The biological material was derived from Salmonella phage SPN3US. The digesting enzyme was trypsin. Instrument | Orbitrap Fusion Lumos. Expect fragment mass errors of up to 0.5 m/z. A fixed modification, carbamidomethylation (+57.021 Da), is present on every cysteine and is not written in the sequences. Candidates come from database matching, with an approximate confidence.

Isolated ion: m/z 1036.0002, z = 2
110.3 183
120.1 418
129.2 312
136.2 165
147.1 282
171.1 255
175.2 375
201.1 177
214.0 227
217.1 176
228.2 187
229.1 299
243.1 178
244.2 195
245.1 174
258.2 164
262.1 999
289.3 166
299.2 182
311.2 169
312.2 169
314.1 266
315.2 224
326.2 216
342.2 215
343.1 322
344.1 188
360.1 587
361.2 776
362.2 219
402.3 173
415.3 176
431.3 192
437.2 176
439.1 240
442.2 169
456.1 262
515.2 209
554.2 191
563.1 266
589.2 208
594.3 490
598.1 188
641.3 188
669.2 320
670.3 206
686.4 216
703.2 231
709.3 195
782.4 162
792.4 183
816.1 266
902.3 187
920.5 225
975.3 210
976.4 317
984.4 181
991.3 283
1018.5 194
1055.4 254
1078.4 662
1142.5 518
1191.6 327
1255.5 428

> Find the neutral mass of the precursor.
The neutral mass is 2069.986 Da, from (m/z − 1.00728) × 2.

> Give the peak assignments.
mz,ion
262.1,b2
361.2,b3
360.1,y4
1142.5,y11
594.3,y6
1255.5,y12
343.1,b3-18
147.1,y1
1055.4,y10
703.2,b6
362.2,b3+i
342.2,y4-18
589.2,b5
709.3,y7
431.3,y5
228.2,y2-18
984.4,y9

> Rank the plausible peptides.
- FNVNNNIISAQM[+15.9949]DYAGGVK (prob. 99%)

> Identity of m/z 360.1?
m/z 360.1 is identified as y4, representing the last 4 residues (GGVK), charge 1+.

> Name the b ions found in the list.
b2, b3, b5 and b6.